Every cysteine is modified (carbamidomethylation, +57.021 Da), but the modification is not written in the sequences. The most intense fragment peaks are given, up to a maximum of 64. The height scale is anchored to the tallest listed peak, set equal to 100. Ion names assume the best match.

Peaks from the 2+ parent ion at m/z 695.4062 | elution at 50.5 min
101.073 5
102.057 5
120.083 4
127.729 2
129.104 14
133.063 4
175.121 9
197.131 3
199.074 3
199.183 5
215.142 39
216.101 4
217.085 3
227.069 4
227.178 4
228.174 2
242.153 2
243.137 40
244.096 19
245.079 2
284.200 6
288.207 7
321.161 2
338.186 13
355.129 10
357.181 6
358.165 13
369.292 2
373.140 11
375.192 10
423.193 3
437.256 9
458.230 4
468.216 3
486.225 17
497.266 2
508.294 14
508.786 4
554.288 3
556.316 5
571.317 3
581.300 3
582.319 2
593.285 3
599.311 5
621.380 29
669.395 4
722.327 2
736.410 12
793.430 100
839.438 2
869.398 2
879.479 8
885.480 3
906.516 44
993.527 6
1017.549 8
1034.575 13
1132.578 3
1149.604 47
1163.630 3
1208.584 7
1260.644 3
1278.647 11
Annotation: 175.121 y_1, 288.207 y_2, 879.479 y_7, 993.527 y_8, 497.266 y_8 2+, 1163.630 y_10, 582.319 y_10 2+, 227.178 b_2, 284.200 b_3, 199.183 a_2, 102.057 immonium E
Sequences that fit: {"LLGINPLEHDIR": "90%"}
Modifications: none; Mass error: +14.6 ppm; Matched intensity: 9%; Cleavages seen: 6 of 11; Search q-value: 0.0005; From protein: Glycine--tRNA ligase alpha subunit (glyQ, A0AAW9JWU7); Residues: 102-113; Organism: Carnobacterium maltaromaticum; Observed mass: 1388.798 Da
Probably mixed in: IEDQLGDLAVYR (2+, m/z 696.37): 243.137 b_2, 338.186 y_2, 358.165 b_3, 437.256 y_3, 486.225 b_4, 508.294 y_4, 599.311 b_5, 621.380 y_5, 736.410 y_6, 793.430 y_7, 906.516 y_8, 1034.575 y_9, 1149.604 y_10, 1278.647 y_11

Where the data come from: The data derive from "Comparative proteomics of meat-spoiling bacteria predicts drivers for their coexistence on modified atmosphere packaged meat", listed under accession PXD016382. The sample: material: bacterial cells; medium: meat simulation medium; time: exponential growth phase. Protein cleavage by trypsin. Instrument used: Q Exactive HF-X. Fragmentation used: HCD.